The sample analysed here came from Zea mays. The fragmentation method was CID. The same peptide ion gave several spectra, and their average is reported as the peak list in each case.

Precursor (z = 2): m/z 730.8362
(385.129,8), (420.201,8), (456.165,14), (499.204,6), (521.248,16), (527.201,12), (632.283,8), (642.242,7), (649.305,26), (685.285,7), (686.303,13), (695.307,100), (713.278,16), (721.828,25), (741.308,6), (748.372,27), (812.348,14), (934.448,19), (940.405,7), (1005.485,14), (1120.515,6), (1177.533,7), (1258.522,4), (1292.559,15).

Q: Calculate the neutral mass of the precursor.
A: First m/z − 1.00728, then × 2: 1459.658 Da.

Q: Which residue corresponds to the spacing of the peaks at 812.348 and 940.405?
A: Observed 128.057, residue mass 128.059, matched to glutamine (Q).

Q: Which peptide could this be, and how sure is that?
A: APN(deam)GDAWVQTTDGK (secure)

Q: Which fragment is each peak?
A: y4 420.201 | y5 521.248 | y6 649.305 | y7 748.372 | y8 934.448 | y9 1005.485 | y10 1120.515 | y11 1177.533 | y12 1292.559 | y13²⁺ 695.307 | b5 456.165 | b6 527.201 | b7 713.278 | b8 812.348 | b9 940.405 | y6-NH3 632.283 | y13-H2O²⁺ 686.303 | a6 499.204 | a7 685.285 | PN(deam)GD internal 385.129 | PN(deam)GDAW internal 642.242

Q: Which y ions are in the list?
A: y4, y5, y6, y7, y8, y9, y10, y11, y12 and y13.

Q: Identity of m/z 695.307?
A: The peak at m/z 695.307 is assigned to y13²⁺, which represents the last 13 residues (PNGDAWVQTTDGK), charge 2+.

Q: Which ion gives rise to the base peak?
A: m/z 695.307 is y13²⁺: the last 13 residues (PNGDAWVQTTDGK), charge 2+.